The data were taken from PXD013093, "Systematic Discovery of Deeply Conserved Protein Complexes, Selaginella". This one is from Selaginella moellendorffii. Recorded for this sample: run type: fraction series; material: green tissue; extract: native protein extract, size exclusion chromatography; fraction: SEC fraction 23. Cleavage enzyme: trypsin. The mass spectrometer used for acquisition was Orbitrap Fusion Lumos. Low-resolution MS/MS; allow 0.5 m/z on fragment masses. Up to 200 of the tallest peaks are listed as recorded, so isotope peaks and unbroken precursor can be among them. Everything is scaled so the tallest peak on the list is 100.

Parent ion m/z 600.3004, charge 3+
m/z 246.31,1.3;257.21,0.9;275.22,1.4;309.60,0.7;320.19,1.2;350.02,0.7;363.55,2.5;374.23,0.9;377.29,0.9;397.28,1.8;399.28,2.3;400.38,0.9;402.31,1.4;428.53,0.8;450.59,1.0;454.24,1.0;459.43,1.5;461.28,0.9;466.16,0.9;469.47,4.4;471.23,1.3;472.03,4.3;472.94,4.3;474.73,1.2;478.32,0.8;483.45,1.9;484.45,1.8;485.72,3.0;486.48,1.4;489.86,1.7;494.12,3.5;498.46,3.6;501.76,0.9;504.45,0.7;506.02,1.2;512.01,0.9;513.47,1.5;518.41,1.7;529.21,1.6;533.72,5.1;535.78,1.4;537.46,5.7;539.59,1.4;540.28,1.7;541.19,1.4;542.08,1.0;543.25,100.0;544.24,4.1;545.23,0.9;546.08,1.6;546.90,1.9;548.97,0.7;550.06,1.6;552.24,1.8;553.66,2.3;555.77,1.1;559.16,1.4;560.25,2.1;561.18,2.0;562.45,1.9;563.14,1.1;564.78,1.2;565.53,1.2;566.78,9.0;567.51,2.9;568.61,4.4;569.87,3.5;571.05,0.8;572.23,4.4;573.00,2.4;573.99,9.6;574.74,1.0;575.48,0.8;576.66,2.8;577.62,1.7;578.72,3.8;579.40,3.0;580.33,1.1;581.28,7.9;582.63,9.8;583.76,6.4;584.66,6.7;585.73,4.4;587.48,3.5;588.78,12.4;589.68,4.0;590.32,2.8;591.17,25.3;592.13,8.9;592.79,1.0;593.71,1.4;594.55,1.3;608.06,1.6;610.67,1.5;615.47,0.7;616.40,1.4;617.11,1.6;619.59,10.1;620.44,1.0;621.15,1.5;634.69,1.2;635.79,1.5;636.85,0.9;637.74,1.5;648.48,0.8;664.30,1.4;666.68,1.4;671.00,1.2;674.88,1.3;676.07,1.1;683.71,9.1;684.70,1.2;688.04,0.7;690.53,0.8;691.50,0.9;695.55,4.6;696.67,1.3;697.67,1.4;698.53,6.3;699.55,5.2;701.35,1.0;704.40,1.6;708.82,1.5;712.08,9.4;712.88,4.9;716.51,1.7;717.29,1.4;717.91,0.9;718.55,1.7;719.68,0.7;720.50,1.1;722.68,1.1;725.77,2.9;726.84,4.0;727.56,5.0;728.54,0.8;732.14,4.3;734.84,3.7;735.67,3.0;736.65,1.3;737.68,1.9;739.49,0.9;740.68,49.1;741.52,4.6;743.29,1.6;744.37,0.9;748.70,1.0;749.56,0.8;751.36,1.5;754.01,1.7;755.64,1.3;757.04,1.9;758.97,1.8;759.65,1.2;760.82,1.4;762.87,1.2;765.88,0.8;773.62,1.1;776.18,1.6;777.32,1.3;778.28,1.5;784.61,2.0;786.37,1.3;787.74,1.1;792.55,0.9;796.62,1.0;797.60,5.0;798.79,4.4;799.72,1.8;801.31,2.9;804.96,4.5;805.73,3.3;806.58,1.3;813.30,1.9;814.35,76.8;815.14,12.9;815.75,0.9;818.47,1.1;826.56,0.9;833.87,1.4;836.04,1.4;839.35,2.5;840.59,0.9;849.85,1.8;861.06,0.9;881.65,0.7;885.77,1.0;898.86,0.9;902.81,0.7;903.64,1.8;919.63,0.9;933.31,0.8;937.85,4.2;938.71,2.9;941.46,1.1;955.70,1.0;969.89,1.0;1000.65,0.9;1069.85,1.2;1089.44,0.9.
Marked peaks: 619.59 -> y11²⁺, 683.71 -> y12²⁺ +Q, 712.08 -> y13²⁺ +G, 740.68 -> y14²⁺ +G, 814.35 -> y15²⁺ +F, 543.25 -> y15³⁺, 566.78 -> y16³⁺ +A
Interpretation: TAFGGQATKPDHENVAR
Estimated confidence: confident
PTMs: none
Precursor mass error: +2.0 ppm
Explained intensity: 37%
Bond coverage: 6 of 16
Residues the ladder does not order: A7-R17